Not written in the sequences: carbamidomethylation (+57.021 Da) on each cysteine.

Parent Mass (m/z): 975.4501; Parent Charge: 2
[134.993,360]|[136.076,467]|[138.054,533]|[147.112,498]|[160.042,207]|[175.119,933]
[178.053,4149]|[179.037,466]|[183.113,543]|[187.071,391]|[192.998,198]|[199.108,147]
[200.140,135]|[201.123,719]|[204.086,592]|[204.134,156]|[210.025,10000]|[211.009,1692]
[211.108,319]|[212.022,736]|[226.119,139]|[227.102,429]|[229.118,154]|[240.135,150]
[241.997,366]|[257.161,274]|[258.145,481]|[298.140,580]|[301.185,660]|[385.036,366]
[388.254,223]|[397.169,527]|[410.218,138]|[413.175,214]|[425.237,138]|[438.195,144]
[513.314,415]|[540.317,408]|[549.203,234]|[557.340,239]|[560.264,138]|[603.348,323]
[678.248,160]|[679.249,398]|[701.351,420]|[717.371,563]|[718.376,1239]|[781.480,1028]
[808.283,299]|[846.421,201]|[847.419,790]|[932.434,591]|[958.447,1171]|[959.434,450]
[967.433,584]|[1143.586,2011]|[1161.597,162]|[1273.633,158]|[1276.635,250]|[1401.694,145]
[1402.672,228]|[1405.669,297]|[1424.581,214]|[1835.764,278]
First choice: QVEGMEDWKQ(+0.98)DSQLQK (very strong)
Mods: deamidation on Q10
Mass error: +1.0 ppm
Share of listed intensity explained: 19%
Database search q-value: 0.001
Source protein: Zinc-alpha-2-glycoprotein (AZGP1, P25311)
Position in protein: 76-91
What each peak is: y1+ at 147.112, a2+ at 200.140, b2-NH3+ at 211.108, y2-H2O+ at 257.161, y2-NH3+ at 258.145, y3+ at 388.254, b4-NH3+ at 397.169, y5+ at 603.348, y6-NH3+ at 701.351, y6+ at 718.376, y7+ at 847.419, y9-H2O+ at 1143.586, y9+ at 1161.597, y10+ at 1276.635, y11+ at 1405.669

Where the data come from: Derived from Homo sapiens. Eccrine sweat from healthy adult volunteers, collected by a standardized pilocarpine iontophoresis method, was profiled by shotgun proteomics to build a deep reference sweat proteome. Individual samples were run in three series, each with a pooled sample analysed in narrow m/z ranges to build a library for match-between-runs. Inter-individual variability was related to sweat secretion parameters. Experimental condition: material: eccrine sweat; clinical group: healthy. The enzyme used for digestion was trypsin. Instrument = Q Exactive Plus. Multiply charged fragments may be listed at their singly charged m/z, since the data were charge-deconvoluted.